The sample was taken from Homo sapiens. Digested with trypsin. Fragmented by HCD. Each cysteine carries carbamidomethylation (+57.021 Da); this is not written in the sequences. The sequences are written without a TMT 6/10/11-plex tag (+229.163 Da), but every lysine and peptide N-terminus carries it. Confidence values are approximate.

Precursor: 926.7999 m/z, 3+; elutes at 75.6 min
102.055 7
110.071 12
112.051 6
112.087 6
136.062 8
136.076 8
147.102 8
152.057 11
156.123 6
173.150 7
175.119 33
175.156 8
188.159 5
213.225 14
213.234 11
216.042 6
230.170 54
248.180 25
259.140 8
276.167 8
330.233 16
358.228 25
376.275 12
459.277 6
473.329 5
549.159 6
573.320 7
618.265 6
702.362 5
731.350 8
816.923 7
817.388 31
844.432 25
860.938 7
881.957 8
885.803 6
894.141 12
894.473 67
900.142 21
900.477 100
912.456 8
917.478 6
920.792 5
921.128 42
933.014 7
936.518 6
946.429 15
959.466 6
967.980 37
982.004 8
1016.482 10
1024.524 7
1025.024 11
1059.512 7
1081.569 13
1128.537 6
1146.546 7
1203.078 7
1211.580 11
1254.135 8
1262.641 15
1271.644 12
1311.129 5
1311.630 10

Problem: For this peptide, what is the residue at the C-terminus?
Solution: R = arginine.

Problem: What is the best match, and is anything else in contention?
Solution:
- QTNEDELSVCKGDIIY[+79.9663]VTR (99%)

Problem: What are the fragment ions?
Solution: 102.055 = imm E; 112.087 = imm R-NH3; 136.076 = imm Y; 175.119 = y1+; 216.042 = imm Y(ph); 230.170 = cleaved tag; 259.140 = y2-NH3+; 276.167 = y2+; 330.233 = a1+; 358.228 = b1+; 459.277 = b2+; 573.320 = b3+; 618.265 = y4+; 702.362 = b4+; 731.350 = y5+; 816.923 = y11++; 817.388 = b5+; 844.432 = y6+; 881.957 = b11++; 894.141 = p-H3PO4+++; 920.792 = p-H2O+++; 921.128 = p-NH3+++; 946.429 = b6+; 959.466 = y7+; 967.980 = b13++; 1016.482 = y8+; 1024.524 = b14++; 1025.024 = b14++ iso1; 1059.512 = b7+; 1128.537 = b8-H2O+; 1146.546 = b8+

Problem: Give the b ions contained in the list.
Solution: b1, b2, b3, b4, b5, b6, b7, b8, b11, b13 and b14.

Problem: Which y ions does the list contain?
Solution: y1, y2, y4, y5, y6, y7, y8 and y11.

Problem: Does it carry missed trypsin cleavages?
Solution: 1 missed: after K11.